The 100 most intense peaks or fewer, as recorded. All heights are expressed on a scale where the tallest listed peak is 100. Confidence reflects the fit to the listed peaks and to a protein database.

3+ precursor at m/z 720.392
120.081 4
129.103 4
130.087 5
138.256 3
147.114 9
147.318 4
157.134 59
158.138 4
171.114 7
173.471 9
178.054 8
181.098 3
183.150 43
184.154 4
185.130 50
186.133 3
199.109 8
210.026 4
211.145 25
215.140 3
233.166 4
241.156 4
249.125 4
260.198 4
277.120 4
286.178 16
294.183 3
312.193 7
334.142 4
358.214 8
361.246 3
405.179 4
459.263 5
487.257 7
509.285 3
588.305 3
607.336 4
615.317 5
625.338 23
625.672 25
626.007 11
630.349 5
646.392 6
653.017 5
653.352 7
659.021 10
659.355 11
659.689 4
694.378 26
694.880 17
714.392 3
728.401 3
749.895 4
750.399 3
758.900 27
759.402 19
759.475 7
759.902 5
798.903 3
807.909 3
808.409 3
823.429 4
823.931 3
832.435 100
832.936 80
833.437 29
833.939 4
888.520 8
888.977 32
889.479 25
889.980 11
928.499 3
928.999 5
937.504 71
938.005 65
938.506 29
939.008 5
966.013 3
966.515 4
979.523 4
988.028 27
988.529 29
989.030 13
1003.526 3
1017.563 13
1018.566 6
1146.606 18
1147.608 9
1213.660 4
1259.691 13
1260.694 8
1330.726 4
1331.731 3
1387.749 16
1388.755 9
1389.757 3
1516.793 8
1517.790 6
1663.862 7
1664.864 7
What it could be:
* AITPIFEGALEEEIRETLK, 0.99
Mods: none
Elemental formula: C97H159N23O32
Intensity explained: 93%
Backbone bonds with an ion: 16 of 18
Species: Kuenenia stuttgartiensis
Precursor neutral mass: 2158.154 Da
Ion assignments: 120.081 imm(F) | 129.103 y1-H2O | 130.087 y1-NH3 | 147.114 y1 | 157.134 a2 | 158.138 a2+i | 171.114 int TP-CO | 181.098 int TP-H2O | 183.150 int PI-CO | 184.154 int PI-CO+i | 185.130 b2 | 186.133 b2+i | 199.109 int TP | 211.145 int PI | 215.140 int IT | 249.125 int FE-CO | 260.198 y2 | 277.120 int FE | 286.178 b3 | 294.183 int ITP-H2O | 312.193 int ITP | 334.142 int FEG | 358.214 int PIF | 361.246 y3 | 405.179 int FEGA | 459.263 int TPIF | 487.257 int PIFE | 509.285 y8^2 | 615.317 int PIFEGA | 625.338 y16^3 | 625.672 y16^3+i | 626.007 y16^3+2i | 630.349 y10^2 | 646.392 y5 | 659.021 y17^3 | 659.355 y17^3+i | 659.689 y17^3+2i | 694.378 y12^2 | 694.880 y12^2+i | 714.392 prec-H2O^3 | 749.895 y13-H2O^2 | 750.399 y13-H2O^2+i | 758.900 y13^2 | 759.402 y13^2+i | 759.475 y6 | 759.902 y13^2+2i | 823.429 y14-H2O^2 | 823.931 y14-H2O^2+i | 832.435 y14^2 | 832.936 y14^2+i | 833.437 y14^2+2i | 833.939 y14^2+3i | 888.520 y7 | 888.977 y15^2 | 889.479 y15^2+i | 889.980 y15^2+2i | 928.499 y16-H2O^2 | 928.999 y16-NH3^2 | 937.504 y16^2 | 938.005 y16^2+i | 938.506 y16^2+2i | 939.008 y16^2+3i | 979.523 y17-NH3^2 | 988.028 y17^2 | 988.529 y17^2+i | 989.030 y17^2+2i | 1017.563 y8 | 1018.566 y8+i | 1146.606 y9 | 1147.608 y9+i | 1259.691 y10 | 1260.694 y10+i | 1330.726 y11 | 1331.731 y11+i | 1387.749 y12 | 1388.755 y12+i | 1389.757 y12+2i | 1516.793 y13 | 1517.790 y13+i | 1663.862 y14 | 1664.864 y14+i

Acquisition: Sample origin: Candidatus Kuenenia stuttgartensis. Experimental condition: run type: fraction series; strain: CSTR1; material: cell extract; extract: size exclusion fraction F4 (0.5 mL); fraction: F4. Enzyme: trypsin. Instrument = Orbitrap Fusion; fragmentation = HCD.